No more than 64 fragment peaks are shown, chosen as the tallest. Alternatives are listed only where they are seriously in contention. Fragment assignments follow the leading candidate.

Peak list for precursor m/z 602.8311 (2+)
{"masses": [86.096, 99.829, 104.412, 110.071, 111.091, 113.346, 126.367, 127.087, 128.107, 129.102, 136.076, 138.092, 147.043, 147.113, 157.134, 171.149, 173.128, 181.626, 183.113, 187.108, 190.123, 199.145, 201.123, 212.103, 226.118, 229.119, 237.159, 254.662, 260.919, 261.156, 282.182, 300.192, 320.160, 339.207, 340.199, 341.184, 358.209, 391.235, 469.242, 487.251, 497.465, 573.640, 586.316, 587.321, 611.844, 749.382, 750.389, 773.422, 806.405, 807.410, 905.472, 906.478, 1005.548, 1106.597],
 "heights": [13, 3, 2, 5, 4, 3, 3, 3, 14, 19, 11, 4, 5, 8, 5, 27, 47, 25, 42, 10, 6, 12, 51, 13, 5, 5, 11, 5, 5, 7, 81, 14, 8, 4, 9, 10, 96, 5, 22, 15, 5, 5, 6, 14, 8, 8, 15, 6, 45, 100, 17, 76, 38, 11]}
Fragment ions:
129.102	y_1-H2O
136.076	imm(Y)
147.113	y_1
171.149	internal VV-CO
173.128	a_2
183.113	b_2-H2O
199.145	internal VV
201.123	b_2
212.103	internal PN
229.119	internal VE
261.156	y_2
282.182	b_3-H2O
300.192	b_3
320.160	internal VGY
340.199	y_3-H2O
341.184	y_3-NH3
358.209	y_3
469.242	y_4-H2O
487.251	y_4
586.316	y_5
749.382	y_6
806.405	y_7
905.472	y_8
Suggested sequence: VTVVGYVEPNK, probability 0.99
Mods: none
Formula: C55H89N13O17
Monoisotopic mass: 1203.6499 Da
Error: -1.9 ppm
Share of listed intensity explained: 58%
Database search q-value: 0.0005
Neutral mass: 1203.648 Da
Order not shown by the fragments: V1-T2

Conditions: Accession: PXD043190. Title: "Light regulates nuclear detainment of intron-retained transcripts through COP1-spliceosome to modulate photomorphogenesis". The sample was sourced from Arabidopsis thaliana. Immunoprecipitation of tagged DCS proteins, on-bead Lys-C/trypsin digestion, StageTip cleanup; Easy-nLC 1200 with a 35 cm C18 column, 75 min gradient; Orbitrap Eclipse DDA with HCD fragmentation and ion-trap MS2. Conditions of this sample: genotype: DCS3 overexpression (HA tag); treatment: immunoprecipitation bait DCS3 (HA tag). Proteins were digested with trypsin. Note that fragmentation was by HCD.